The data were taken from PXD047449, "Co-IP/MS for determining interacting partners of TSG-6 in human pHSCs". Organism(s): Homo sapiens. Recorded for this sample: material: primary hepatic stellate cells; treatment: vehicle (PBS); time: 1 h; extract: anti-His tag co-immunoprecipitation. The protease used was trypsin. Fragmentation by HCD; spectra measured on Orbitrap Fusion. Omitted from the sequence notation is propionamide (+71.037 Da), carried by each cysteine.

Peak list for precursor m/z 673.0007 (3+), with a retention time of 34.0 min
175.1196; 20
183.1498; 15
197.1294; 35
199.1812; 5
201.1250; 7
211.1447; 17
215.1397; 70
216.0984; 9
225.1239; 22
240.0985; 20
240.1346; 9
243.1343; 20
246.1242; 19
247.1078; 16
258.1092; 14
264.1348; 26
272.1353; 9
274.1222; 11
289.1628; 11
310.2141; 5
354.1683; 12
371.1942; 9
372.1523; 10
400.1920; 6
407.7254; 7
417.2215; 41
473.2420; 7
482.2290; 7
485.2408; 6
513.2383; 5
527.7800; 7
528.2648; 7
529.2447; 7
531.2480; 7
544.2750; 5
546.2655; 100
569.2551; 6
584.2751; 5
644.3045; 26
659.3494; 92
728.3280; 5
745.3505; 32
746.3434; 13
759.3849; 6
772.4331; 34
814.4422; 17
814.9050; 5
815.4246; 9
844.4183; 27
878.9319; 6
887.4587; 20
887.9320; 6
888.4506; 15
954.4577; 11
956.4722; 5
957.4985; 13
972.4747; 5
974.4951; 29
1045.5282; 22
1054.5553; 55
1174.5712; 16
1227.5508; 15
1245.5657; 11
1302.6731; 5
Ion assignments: 175.1196 y1 | 289.1628 y2 | 417.2215 y3 | 546.2655 y4 | 659.3494 y5 | 772.4331 y6 | 887.4587 y7 | 974.4951 y8 | 1045.5282 y9 | 1174.5712 y10 | 1302.6731 y11 | 759.3849 y13(2+) | 887.9320 y15(2+) | 243.1343 b2 | 972.4747 b8 | 1245.5657 b11 | 272.1353 y2-NH3 | 400.1920 y3-NH3 | 529.2447 y4-NH3 | 956.4722 y8-H2O | 814.9050 y14-NH3(2+) | 878.9319 y15-H2O(2+) | 225.1239 b2-H2O | 354.1683 b3-H2O | 482.2290 b4-H2O | 569.2551 b5-H2O | 954.4577 b8-H2O | 1227.5508 b11-H2O | 215.1397 a2 | 216.0984 int(QS) | 240.0985 int(EQ-H2O) | 258.1092 int(EQ) | 371.1942 int(LEQ) | 372.1523 int(EQN) | 485.2408 int(LEQN)
Peptide candidates:
- ELEQSQKEASDLLEQNR (almost certain, 99%)
PTMs: none | Calculated monoisotopic mass: 2015.9760 Da | Explained intensity: 62% | Observed mass: 2015.980 Da | Order taken from the database: E1-L2, E3-Q4, S5-Q6